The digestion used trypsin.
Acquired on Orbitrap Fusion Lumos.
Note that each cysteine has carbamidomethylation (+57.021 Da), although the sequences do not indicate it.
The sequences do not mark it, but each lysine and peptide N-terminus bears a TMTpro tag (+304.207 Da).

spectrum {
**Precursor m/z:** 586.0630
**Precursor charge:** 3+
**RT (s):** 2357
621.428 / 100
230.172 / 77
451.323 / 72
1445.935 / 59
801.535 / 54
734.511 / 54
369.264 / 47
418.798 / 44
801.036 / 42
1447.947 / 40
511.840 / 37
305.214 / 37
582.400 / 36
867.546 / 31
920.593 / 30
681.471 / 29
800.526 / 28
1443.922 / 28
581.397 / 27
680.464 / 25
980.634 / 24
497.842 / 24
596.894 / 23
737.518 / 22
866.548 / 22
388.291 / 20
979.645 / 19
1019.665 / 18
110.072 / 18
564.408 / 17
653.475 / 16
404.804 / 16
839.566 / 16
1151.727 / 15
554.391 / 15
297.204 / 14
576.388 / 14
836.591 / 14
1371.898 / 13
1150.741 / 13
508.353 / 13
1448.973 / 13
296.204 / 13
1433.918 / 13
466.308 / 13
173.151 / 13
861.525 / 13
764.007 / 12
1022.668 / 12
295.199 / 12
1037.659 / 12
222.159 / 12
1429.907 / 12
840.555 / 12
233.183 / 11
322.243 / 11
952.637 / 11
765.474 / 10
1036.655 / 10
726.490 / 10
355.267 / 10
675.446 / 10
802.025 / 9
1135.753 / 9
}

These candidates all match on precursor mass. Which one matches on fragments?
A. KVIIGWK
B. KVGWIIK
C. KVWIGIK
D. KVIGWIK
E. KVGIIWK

C fits best.

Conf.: 0.99
Fragment annotation: 451.323 y1 +K; 564.408 y2 +I; 621.428 y3 +G; 734.511 y4 +I; 920.593 y5 +W; 1019.665 y6 +V; 737.518 b1 +K; 369.264 b1^2; 836.591 b2 +V; 418.798 b2^2; 1022.668 b3 +W; 511.840 b3^2; 1135.753 b4 +I; 596.894 b5^2 +G; 305.214 whole tag